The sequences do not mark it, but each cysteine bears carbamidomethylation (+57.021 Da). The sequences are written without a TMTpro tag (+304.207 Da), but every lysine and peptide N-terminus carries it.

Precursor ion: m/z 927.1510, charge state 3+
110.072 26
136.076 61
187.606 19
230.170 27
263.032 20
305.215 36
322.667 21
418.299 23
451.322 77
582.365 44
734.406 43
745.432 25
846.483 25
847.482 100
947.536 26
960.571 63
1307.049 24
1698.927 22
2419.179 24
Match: LSDGGLLLSYDGSSYTTYMK
Match confidence: highly likely, 90%
Modified residues: only the fixed ones | Elemental formula: C112[13C]14H197N23[15N]4O40S | Theoretical neutral mass: 2778.4283 Da | Precursor mass error: +1.0 ppm | Explained intensity: 74% | Backbone bonds with an ion: 9 of 19 | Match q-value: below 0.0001 | Neutral mass: 2778.431 Da | Order not fixed by the main ion series: S2-G5, L8-Y15
Fragment ions:
| m/z | ion |
|---|---|
| 136.076 | immonium Y |
| 305.215 | whole tag |
| 418.299 | b1 |
| 451.322 | y1 |
| 582.365 | y2 |
| 734.406 | b5 |
| 745.432 | y3 |
| 846.483 | y4 |
| 847.482 | b6 |
| 947.536 | y5 |
| 960.571 | b7 |

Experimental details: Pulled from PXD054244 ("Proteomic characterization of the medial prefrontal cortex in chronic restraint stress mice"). Species of origin: Mus musculus. Conditions of this sample: material: medial prefrontal cortex. Proteins were cut into peptides with trypsin. Acquisition was done on Orbitrap Fusion Lumos.